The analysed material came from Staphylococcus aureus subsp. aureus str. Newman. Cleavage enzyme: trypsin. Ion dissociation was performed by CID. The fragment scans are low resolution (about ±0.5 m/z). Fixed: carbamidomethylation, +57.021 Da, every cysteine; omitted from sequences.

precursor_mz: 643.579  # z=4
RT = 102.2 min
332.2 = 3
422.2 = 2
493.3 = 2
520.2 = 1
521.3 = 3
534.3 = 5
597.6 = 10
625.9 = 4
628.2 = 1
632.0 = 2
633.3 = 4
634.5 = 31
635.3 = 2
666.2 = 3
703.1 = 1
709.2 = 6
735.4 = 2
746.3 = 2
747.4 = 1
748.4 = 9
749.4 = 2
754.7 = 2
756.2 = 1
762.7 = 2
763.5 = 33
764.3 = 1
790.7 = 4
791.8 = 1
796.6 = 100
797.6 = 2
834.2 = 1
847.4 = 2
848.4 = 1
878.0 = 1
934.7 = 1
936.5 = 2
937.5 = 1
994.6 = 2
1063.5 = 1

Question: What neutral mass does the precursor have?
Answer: Computed: 2570.287 Da. Method: (m/z − 1.00728) × 4.

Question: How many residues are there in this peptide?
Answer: The peptide is 22 residues long.

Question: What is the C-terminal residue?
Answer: Lysine, symbol K.

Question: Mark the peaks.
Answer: 633.3 y5 | 666.2 y17³⁺ | 709.2 y18³⁺ +E | 763.5 y19³⁺ +Y | 754.7 b14²⁺

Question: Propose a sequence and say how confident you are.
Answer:
1. AIVYENGPHVTTPEWMLLPMHK[Label:13C(6)15N(2)] (prob. 0.99)

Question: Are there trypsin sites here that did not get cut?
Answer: None present.

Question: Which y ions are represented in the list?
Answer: y5, y17, y18 and y19.

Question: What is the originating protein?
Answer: Aerobic glycerol-3-phosphate dehydrogenase (glpD, Q99UH2), residues 88 to 109.